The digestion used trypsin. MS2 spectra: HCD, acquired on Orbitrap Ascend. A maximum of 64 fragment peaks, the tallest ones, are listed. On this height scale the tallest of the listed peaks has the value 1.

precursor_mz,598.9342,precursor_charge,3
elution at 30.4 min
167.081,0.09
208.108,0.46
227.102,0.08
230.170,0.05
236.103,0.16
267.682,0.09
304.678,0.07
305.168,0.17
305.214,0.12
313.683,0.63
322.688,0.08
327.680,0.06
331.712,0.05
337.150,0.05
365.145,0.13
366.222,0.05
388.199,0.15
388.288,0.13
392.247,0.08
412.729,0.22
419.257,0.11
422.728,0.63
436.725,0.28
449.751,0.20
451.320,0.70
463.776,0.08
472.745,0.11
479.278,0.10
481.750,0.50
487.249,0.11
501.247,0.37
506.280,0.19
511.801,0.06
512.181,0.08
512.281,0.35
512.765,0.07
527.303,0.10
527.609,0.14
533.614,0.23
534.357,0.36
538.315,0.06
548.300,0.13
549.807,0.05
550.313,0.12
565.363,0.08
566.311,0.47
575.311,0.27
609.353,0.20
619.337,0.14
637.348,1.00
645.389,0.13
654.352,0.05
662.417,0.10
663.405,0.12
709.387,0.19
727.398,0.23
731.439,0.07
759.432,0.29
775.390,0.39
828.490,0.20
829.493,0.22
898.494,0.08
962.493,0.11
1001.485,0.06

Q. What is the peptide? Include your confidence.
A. [TMTpro]-SSSAS[Phospho]S[Phospho]PEM[Oxidation]K[TMTpro]
Estimated confidence: 0.99

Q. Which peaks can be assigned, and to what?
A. b4 637.348, y1 451.320, b3 566.311, y2-CH4SO 534.357, y3 727.398, y4 2+ 412.729, a4 609.353, y3-H2O 709.387, b4-H2O 619.337, b3-H2O 548.300, tag ion 305.214, b2 479.278, b1 392.247, a3 538.315

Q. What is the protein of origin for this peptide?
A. Serine/arginine repetitive matrix protein 2 (SRRM2, Q9UQ35), residues 1419 to 1428.